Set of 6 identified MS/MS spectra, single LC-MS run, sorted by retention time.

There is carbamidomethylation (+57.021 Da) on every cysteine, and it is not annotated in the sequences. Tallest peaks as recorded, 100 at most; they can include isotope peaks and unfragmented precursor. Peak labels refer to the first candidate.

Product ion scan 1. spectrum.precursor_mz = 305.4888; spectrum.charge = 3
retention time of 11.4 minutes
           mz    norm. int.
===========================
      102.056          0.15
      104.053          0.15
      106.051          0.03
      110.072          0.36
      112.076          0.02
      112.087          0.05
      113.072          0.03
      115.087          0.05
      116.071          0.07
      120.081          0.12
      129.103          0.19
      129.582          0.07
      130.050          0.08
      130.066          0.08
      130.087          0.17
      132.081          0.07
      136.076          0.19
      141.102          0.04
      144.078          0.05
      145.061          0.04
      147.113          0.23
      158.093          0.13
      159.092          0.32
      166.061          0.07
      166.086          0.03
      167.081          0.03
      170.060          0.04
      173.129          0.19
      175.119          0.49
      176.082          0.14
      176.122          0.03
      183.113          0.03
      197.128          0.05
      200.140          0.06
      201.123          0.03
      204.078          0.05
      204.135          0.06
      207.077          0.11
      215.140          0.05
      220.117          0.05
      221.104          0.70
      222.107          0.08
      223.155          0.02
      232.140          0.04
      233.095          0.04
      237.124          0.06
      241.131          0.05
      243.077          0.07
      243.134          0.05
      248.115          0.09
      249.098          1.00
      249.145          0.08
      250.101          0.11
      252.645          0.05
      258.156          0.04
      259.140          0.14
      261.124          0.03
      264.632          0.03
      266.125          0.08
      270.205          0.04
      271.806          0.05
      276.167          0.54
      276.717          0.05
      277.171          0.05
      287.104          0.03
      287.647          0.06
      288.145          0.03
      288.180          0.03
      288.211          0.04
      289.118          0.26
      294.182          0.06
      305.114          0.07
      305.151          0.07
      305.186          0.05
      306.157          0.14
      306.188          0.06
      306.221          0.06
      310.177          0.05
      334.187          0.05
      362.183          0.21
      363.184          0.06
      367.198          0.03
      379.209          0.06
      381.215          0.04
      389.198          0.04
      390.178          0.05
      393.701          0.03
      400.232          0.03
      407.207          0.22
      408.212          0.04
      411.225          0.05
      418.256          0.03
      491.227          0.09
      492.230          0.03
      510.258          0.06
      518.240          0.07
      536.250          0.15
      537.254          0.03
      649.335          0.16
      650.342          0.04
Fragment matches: imm. E = 102.056, imm. M = 104.053, imm. H = 110.072, imm. R-NH3 = 112.087, y2-H2O++ = 129.582, y1-NH3+ = 158.093, y1+ = 175.119, y1+ 13C = 176.122, int(LE-CO) = 215.140, int(MT) = 233.095, int(LE) = 243.134, b2-H2O+ = 248.115, b2-NH3+ = 249.098, b2-NH3+ 13C = 250.101, y2-H2O+ = 258.156, y2-NH3+ = 259.140, b2+ = 266.125, y2+ = 276.167, y2+ 13C = 277.171, b3-NH3+ = 362.183, b3-NH3+ 13C = 363.184, b3+ = 379.209, y3-H2O+ = 389.198, y3-NH3+ = 390.178, y6++ = 393.701, y3+ = 407.207, y3+ 13C = 408.212, b4-NH3+ = 491.227, b4-NH3+ 13C = 492.230, y4-H2O+ = 518.240, y4+ = 536.250, y4+ 13C = 537.254, y5+ = 649.335, y5+ 13C = 650.342
Suggested sequence: QHLEMTR
Conf.: 99%
Competing matches: none found
Error: +0.6 ppm
Bond coverage: 6 of 6
Residues the ladder does not order: none

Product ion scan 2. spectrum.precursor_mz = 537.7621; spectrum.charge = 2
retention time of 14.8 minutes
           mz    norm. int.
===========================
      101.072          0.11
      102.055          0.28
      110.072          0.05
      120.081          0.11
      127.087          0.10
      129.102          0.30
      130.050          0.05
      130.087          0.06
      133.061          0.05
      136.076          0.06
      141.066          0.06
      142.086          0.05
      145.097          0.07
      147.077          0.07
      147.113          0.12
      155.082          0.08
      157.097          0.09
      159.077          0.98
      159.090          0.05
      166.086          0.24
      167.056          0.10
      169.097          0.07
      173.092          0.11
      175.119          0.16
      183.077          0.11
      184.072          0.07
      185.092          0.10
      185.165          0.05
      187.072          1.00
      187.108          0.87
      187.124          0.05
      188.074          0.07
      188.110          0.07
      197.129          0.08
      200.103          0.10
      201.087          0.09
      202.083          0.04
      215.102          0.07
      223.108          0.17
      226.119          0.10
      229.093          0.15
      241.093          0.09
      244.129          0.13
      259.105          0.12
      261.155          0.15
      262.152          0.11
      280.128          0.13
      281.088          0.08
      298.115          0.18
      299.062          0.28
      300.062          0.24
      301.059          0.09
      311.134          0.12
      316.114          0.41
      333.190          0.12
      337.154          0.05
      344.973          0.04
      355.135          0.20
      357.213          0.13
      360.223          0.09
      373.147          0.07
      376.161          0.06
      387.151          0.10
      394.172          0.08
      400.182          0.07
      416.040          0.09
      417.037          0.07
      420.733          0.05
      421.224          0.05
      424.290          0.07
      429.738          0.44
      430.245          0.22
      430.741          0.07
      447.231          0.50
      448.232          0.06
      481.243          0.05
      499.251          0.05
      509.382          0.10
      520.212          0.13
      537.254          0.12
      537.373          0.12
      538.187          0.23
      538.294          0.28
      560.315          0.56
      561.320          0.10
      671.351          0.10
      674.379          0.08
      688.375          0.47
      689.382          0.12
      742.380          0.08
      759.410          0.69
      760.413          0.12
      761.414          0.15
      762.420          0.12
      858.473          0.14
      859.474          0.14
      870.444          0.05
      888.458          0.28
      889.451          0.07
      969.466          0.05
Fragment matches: imm. Q = 101.072, imm. E = 102.055, a2+ = 159.077, y1+ = 175.119, b2+ = 187.072, b2+ 13C = 188.074, y2+ = 262.152, b3+ = 316.114, y3+ = 333.190, b4+ = 387.151, int(AEAQ) = 400.182, y4+ = 447.231, y4+ 13C = 448.232, y5+ = 560.315, y5+ 13C = 561.320, y6-NH3+ = 671.351, y6+ = 688.375, y6+ 13C = 689.382, y7-NH3+ = 742.380, y7+ = 759.410, y7+ 13C = 760.413, y8-H2O+ = 870.444, y8+ = 888.458
Suggested sequence: DAEAQINASR
Conf.: 99%
Competing matches: none found
Error: -0.5 ppm
Bond coverage: 8 of 9
Residues the ladder does not order: D1-A2

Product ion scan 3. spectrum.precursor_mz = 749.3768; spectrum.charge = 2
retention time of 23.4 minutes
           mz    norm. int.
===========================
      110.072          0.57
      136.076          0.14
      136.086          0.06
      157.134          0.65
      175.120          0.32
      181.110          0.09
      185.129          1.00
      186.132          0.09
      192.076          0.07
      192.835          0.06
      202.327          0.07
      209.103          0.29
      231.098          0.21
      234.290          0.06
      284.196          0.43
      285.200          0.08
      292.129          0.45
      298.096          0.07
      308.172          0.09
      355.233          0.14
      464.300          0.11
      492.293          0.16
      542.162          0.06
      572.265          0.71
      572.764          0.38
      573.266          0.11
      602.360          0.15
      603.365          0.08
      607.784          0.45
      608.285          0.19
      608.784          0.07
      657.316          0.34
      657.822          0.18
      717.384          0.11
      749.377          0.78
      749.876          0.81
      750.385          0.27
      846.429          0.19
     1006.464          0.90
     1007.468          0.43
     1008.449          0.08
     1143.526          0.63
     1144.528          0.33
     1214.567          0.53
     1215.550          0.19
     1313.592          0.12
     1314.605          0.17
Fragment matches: imm. H = 110.072, a2+ = 157.134, y1+ = 175.120, int(AH-CO) = 181.110, b2+ = 185.129, b2+ 13C = 186.132, int(AH) = 209.103, b3+ = 284.196, b3+ 13C = 285.200, int(HC) = 298.096, int(VAH) = 308.172, b4+ = 355.233, a5+ = 464.300, b5+ = 492.293, y9++ = 572.265, y9++ 13C = 572.764, y9++ 13C2 = 573.266, y5+ = 602.360, y5+ 13C = 603.365, y10++ = 607.784, y10++ 13C = 608.285, y10++ 13C2 = 608.784, y11++ = 657.316, y11++ 13C = 657.822, y6+ = 717.384, precursor++ = 749.377, precursor++ 13C = 749.876, y7+ = 846.429, y8+ = 1006.464, y8+ 13C = 1007.468, y9+ = 1143.526, y9+ 13C = 1144.528, y10+ = 1214.567
Suggested sequence: AIVAHCEDNSLIR
Conf.: 99%
Competing matches: none found
Error: -1.0 ppm
Bond coverage: 8 of 12
Residues the ladder does not order: A1-I2, N9-I12

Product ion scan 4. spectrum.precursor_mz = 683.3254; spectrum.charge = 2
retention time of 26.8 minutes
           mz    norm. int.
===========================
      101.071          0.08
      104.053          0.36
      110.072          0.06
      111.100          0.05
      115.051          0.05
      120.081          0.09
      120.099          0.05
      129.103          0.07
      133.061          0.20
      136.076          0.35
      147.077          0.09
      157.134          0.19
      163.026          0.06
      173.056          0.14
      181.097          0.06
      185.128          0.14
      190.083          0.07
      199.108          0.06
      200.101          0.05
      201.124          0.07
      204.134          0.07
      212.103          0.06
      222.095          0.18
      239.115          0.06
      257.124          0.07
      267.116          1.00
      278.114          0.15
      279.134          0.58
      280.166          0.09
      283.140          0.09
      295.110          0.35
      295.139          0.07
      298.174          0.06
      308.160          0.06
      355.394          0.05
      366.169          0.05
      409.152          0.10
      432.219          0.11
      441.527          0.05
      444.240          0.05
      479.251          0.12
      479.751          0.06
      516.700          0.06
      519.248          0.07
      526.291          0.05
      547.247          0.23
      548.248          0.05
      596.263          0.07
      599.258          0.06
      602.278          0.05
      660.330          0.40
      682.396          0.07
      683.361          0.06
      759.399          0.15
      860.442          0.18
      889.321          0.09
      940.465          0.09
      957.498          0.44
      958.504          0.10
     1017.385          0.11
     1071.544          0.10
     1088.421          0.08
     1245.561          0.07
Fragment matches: imm. M = 104.053, y1-H2O+ = 129.103, imm. Y = 136.076, int(PT-H2O) = 181.097, int(PT) = 199.108, int(TV) = 201.124, y2+ = 204.134, int(NP) = 212.103, a2+ = 267.116, int(YN) = 278.114, int(PTV-H2O) = 280.166, b2+ = 295.110, int(PTV) = 298.174, b3+ = 409.152, y4+ = 432.219, y9++ = 479.251, y9++ 13C = 479.751, y5+ = 547.247, y5+ 13C = 548.248, y6+ = 660.330, y7+ = 759.399, y8+ = 860.442, y9-NH3+ = 940.465, y9+ = 957.498, y9+ 13C = 958.504, y10+ = 1071.544
Suggested sequence: MYNPTVIDNNGK
Conf.: 99%
Competing matches: none found
Error: -2.3 ppm
Bond coverage: 8 of 11
Residues the ladder does not order: M1-Y2, G11-K12

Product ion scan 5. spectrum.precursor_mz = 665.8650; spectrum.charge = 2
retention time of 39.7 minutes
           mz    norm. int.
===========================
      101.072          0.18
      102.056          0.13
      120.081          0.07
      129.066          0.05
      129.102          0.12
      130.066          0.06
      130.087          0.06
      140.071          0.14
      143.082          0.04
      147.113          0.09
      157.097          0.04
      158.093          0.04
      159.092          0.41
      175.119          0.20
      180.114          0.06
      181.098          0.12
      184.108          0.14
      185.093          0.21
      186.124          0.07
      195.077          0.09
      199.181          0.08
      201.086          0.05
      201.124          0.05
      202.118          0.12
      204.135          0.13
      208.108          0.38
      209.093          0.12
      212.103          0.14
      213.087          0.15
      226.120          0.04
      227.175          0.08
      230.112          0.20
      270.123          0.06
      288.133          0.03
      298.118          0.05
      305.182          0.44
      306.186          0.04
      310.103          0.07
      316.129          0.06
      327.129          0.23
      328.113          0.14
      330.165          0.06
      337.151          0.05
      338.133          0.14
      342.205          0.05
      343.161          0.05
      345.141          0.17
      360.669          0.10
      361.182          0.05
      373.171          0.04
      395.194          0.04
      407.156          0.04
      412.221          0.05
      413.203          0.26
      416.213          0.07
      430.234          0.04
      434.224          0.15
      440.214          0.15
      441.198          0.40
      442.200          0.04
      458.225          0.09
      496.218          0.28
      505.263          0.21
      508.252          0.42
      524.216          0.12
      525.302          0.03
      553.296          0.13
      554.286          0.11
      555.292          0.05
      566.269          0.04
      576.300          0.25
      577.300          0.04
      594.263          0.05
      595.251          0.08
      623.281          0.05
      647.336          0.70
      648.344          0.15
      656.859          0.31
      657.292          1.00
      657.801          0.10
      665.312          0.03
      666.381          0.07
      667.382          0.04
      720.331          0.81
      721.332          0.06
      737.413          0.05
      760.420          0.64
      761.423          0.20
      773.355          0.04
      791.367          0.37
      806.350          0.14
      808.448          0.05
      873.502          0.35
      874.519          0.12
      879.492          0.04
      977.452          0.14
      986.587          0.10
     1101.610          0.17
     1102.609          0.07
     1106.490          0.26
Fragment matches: a1+ = 101.072, imm. E = 102.056, y1-H2O+ = 129.102, y1-NH3+ = 130.087, int(AA) = 143.082, y1+ = 147.113, y2-H2O+ = 186.124, int(LL-CO) = 199.181, int(AE) = 201.086, a2+ = 202.118, y2+ = 204.135, b2-H2O+ = 212.103, b2-NH3+ = 213.087, int(LL) = 227.175, b2+ = 230.112, y3+ = 305.182, y3+ 13C = 306.186, b3-H2O+ = 327.129, b3-NH3+ = 328.113, int(TDL) = 330.165, int(DLL) = 342.205, int(AAAE) = 343.161, b3+ = 345.141, int(AAET) = 373.171, y4-H2O+ = 416.213, y4+ = 434.224, b4-H2O+ = 440.214, b4-NH3+ = 441.198, b4-NH3+ 13C = 442.200, b4+ = 458.225, y5+ = 505.263, b5-H2O+ = 553.296, b5-NH3+ = 554.286, b5-NH3+ 13C = 555.292, y6+ = 576.300, y6+ 13C = 577.300, y7+ = 647.336, y7+ 13C = 648.344, precursor-H2O++ = 656.859, b7-H2O+ = 737.413, y8+ = 760.420, y8+ 13C = 761.423, b8-H2O+ = 808.448, y9+ = 873.502, b9-H2O+ = 879.492, y10+ = 986.587, y11+ = 1101.610, y11+ 13C = 1102.609
Suggested sequence: QTDLLIAAAETGK
Conf.: 99%
Competing matches: none found
Error: +1.1 ppm
Bond coverage: 11 of 12
Residues the ladder does not order: Q1-T2

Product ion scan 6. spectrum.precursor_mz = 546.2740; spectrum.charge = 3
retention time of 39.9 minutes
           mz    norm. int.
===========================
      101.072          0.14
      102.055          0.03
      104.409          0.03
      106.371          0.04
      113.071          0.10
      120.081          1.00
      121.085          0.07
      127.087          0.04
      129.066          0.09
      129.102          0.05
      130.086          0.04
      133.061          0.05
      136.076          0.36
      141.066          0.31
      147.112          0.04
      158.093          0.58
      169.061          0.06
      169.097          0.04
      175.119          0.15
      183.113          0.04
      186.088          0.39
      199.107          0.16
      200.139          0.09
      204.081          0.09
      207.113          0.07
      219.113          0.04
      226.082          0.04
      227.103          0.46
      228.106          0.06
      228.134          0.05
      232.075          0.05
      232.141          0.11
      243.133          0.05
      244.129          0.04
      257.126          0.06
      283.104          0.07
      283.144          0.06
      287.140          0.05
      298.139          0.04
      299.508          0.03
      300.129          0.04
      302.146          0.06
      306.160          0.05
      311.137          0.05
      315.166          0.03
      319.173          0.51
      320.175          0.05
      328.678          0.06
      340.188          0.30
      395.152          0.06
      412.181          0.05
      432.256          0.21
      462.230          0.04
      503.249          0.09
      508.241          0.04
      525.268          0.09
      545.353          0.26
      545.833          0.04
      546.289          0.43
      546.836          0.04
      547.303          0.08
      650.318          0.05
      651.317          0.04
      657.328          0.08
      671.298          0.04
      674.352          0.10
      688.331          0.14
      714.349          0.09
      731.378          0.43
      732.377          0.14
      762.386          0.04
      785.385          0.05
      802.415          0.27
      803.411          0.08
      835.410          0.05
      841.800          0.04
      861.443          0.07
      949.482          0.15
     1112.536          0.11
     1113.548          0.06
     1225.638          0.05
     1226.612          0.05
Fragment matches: imm. Q = 101.072, imm. E = 102.055, imm. F = 120.081, imm. F 13C = 121.085, int(AG) = 129.066, imm. Y = 136.076, a2+ = 158.093, b2-NH3+ = 169.061, int(AP) = 169.097, y1+ = 175.119, b2+ = 186.088, int(PE-CO) = 199.107, int(NI-CO) = 200.139, int(FA) = 219.113, int(PE) = 227.103, int(PE) 13C = 228.106, int(NI) = 228.134, y2+ = 232.141, int(EI) = 243.133, int(AGQ) = 257.126, b3+ = 283.144, int(APE) = 298.139, int(GQN) = 300.129, y3-NH3+ = 302.146, int(YF) = 311.137, int(NIS) = 315.166, y3+ = 319.173, y3+ 13C = 320.175, y6-H2O++ = 328.678, int(PEI) = 340.188, b4-NH3+ = 395.152, b4+ = 412.181, y4+ = 432.256, int(PEIY) = 503.249, b5-NH3+ = 508.241, b5+ = 525.268, int(PEIYF) = 650.318, int(PEIYF) 13C = 651.317, y6-NH3+ = 657.328, b6-NH3+ = 671.298, y6+ = 674.352, b6+ = 688.331, y7-NH3+ = 714.349, y7+ = 731.378, y7+ 13C = 732.377, y8-NH3+ = 785.385, y8+ = 802.415, y8+ 13C = 803.411, b7+ = 835.410, y9+ = 949.482, y10+ = 1112.536, y10+ 13C = 1113.548, y11+ = 1225.638
Suggested sequence: NAPEIYFAGQNISGR
Conf.: 99%
Competing matches: none found
Error: -0.2 ppm
Bond coverage: 12 of 14
Residues the ladder does not order: N1-A2, Q10-N11

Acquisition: The protease used was trypsin. Setup: Q Exactive HF, HCD.